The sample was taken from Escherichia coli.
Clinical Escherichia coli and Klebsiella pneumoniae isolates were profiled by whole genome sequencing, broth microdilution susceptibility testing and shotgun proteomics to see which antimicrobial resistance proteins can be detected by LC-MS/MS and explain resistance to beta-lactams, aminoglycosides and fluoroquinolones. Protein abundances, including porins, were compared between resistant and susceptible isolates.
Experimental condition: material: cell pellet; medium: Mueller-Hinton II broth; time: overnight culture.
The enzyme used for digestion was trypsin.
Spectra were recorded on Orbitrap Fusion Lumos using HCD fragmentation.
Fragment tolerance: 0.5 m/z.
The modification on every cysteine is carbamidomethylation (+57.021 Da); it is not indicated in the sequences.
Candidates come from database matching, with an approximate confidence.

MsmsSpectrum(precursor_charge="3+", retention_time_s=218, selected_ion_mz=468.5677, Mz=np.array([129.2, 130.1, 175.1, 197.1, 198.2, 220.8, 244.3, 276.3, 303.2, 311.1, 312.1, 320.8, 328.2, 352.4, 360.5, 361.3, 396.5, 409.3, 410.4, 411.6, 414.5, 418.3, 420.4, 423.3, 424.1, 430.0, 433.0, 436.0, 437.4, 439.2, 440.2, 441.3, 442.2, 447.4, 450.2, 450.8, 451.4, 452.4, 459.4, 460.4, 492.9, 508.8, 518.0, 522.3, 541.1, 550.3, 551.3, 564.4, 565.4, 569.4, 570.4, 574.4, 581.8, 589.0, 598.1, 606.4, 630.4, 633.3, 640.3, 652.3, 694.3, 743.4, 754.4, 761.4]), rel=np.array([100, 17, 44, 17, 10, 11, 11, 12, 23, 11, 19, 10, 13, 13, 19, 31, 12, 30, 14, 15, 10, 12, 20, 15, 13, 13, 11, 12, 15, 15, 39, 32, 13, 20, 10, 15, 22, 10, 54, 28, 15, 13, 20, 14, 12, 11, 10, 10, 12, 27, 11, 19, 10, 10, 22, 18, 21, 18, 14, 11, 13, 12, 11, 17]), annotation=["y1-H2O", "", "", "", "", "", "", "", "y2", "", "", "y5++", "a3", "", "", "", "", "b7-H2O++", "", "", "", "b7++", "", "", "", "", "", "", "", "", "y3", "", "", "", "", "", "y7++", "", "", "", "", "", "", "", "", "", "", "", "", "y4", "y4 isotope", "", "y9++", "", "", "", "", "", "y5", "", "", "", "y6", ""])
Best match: KLNM[Oxidation]M[Oxidation]NAEHRK
P(correct): 99%
Alternative assignments: n/a
Elemental formula: C56H98N20O18S2; Calculated monoisotopic mass: 1402.6809 Da; Error: +0.2 ppm; Matched intensity: 28%; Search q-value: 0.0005; Residues whose order the peaks leave open: K1-L2, N3-M4, R10-K11